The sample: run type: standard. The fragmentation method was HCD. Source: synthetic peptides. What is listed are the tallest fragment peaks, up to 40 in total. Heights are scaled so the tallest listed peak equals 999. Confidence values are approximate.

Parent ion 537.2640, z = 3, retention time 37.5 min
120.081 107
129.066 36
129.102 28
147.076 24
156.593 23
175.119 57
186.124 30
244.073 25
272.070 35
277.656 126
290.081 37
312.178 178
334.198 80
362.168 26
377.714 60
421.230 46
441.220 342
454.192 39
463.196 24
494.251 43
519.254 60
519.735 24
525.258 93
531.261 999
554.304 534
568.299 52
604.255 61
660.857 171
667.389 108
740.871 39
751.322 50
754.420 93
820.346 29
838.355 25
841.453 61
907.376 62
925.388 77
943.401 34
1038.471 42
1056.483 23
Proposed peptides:
1. EC[Carbamidomethyl]GKFFSSLLEHR (prob. 0.99)
Modifications: carbamidomethylation on C2; Formula: C71H108N20O21S; Calculated mass: 1608.7719 Da; Matched intensity: 89%
Matched peaks:
| m/z | ion |
|---|---|
| 120.081 | imm F |
| 156.593 | y2(2+) |
| 175.119 | y1 |
| 186.124 | int(GK) |
| 272.070 | b2-H2O |
| 277.656 | y4(2+) |
| 290.081 | b2 |
| 312.178 | y2 |
| 334.198 | y5(2+) |
| 377.714 | y6(2+) |
| 421.230 | y7(2+) |
| 441.220 | y3 |
| 463.196 | b8-H2O(2+) |
| 494.251 | y12(3+) |
| 519.735 | b9-H2O(2+) |
| 531.261 | p-H2O(3+) |
| 554.304 | y4 |
| 568.299 | y9(2+) |
| 604.255 | b5-H2O |
| 660.857 | y11(2+) |
| 667.389 | y5 |
| 740.871 | y12(2+) |
| 751.322 | b6-H2O |
| 754.420 | y6 |
| 838.355 | b7-H2O |
| 841.453 | y7 |
| 925.388 | b8-H2O |
| 943.401 | b8 |
| 1038.471 | b9-H2O |
| 1056.483 | b9 |